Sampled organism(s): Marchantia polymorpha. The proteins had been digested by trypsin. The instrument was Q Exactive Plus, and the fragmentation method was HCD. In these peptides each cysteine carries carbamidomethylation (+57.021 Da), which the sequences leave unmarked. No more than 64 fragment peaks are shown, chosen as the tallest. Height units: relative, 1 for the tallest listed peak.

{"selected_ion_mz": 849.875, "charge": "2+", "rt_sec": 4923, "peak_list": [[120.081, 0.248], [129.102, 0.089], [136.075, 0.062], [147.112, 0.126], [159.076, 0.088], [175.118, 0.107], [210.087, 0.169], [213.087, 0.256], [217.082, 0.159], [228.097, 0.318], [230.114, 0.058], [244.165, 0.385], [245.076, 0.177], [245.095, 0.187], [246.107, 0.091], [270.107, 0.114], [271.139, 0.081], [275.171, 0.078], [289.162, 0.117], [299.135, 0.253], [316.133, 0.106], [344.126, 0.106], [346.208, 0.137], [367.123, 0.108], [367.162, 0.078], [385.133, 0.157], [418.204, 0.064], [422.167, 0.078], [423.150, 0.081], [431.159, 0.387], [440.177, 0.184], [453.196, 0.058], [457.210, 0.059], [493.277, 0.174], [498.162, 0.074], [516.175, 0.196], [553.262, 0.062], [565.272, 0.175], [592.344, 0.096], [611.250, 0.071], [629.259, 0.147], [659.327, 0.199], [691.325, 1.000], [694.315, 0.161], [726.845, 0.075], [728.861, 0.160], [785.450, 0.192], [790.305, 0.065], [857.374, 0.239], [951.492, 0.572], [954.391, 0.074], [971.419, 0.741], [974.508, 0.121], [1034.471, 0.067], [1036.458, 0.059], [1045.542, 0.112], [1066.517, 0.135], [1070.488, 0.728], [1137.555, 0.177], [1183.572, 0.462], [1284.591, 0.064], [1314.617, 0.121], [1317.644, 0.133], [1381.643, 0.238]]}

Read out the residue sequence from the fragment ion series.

The precursor appears at m/z 849.875 with charge 2+; its neutral mass is 1697.735 Da.

y series, read from the C-terminus, beginning at water plus a proton (19.018):
y1 175.118: +156.100 = R
y2 289.162: +114.044 = N
y3 418.204: +129.042 = E
y4 565.272: +147.068 = F
y5 694.315: +129.043 = E
y6 857.374: +163.059 = Y
y7 971.419: +114.045 = N
y8 1070.488: +99.069 = V
y9 1183.572: +113.084 = L/I
y10 1314.617: +131.045 = M
End of the y ladder to MH+: 384.13 = residues left unassigned

The b series goes from the N-terminus, and its starting value is a proton (1.007):
b(n) 270.107: +269.100 = residues left unassigned
b(n) 385.133: +115.026 = D
b(n) 516.175: +131.042 = M
b(n) 629.259: +113.084 = L/I

So far the sequence reads [269.100 Da]DMLVNYEFENR, with masses in place of the unread parts. L is written for L/I.

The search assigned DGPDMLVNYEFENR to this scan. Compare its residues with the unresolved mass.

DGP accounts for the 269.100 gap (calc. 269.101).
Calculated mass 1697.736 Da; observed 1697.735 Da.

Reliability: very strong, 99%
Annotated peaks: 175.118 y1 | 289.162 y2 | 418.204 y3 | 565.272 y4 | 694.315 y5 | 857.374 y6 | 971.419 y7 | 1070.488 y8 | 1183.572 y9 | 1314.617 y10 | 270.107 b3 | 385.133 b4 | 516.175 b5 | 629.259 b6 | 954.391 y7-NH3 | 367.123 b4-H2O | 498.162 b5-H2O | 611.250 b6-H2O | 344.126 internal PDM | 422.167 internal YEF-H2O | 440.177 internal YEF | 457.210 internal PDML | 120.081 immonium F | 136.075 immonium Y